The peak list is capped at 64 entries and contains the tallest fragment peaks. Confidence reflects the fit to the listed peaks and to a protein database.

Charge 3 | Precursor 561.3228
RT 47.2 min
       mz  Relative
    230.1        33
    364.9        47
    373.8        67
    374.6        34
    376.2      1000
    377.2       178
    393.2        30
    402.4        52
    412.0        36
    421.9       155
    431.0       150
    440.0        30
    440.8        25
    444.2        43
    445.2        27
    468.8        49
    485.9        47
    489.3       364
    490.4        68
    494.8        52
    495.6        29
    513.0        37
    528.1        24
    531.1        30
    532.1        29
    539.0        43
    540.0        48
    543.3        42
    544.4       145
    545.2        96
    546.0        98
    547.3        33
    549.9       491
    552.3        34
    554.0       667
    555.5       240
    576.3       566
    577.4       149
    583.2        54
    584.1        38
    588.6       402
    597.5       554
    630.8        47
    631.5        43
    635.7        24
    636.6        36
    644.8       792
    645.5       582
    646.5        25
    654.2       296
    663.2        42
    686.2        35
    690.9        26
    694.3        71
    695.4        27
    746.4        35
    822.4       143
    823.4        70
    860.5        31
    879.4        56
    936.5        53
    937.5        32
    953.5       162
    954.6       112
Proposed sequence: (+229.16)-DVSYQGGK(+42.01)SIK(+229.16), firm, 99%
Modified residues: a TMT 6/10/11-plex tag on the N-terminus, acetylation on K8 and a TMT 6/10/11-plex tag on K11 | Formula: C69[13C]8H126N16[15N]2O23 | Calculated mass: 1680.9452 Da | Precursor error: +0.8 ppm | Explained intensity: 65% | Backbone bonds with an ion: 8 of 10 | From protein: Histone-lysine N-methyltransferase 2C (KMT2C, Q8NEZ4) | Residues: 751-761 | Observed mass: 1680.947 Da | Order not shown by the fragments: D1-V2, S3-Y4
Ions assigned: 376.2 = y(1), 644.8 = b(10)-H2O++, 554.0 = b(8)++, 576.3 = y(3), 597.5 = b(9)++, 489.3 = y(2), 654.2 = b(10)++, 555.5 = precursor-H2O+++, 377.2 = y(1) isotope, 421.9 = y(6)-H2O++, 431.0 = y(6)++, 577.4 = y(3) isotope, 822.4 = b(5), 694.3 = b(4), 823.4 = b(5) isotope, 490.4 = y(2) isotope, 879.4 = b(6), 936.5 = b(7), 402.4 = y(5)++, 494.8 = y(7)++, 468.8 = b(7)++, 444.2 = b(2), 746.4 = y(4), 937.5 = b(7) isotope, 860.5 = y(6), 695.4 = b(4) isotope

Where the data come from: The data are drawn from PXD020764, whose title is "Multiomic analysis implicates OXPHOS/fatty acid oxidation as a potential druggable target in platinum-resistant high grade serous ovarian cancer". This one is from Homo sapiens. The sample: material: cells; health: high grade serous ovarian cancer; extract: acetyl-lysine peptide enrichment (acetylome); multiplexed conditions: cell line pairs (platinum-sensitive and resistant), carboplatin 8 h, 24 h or vehicle, plus bridge channel. The digest was prepared with trypsin. Instrument: Orbitrap Fusion (fragmentation by CID). Low-resolution MS/MS; allow 0.5 m/z on fragment masses.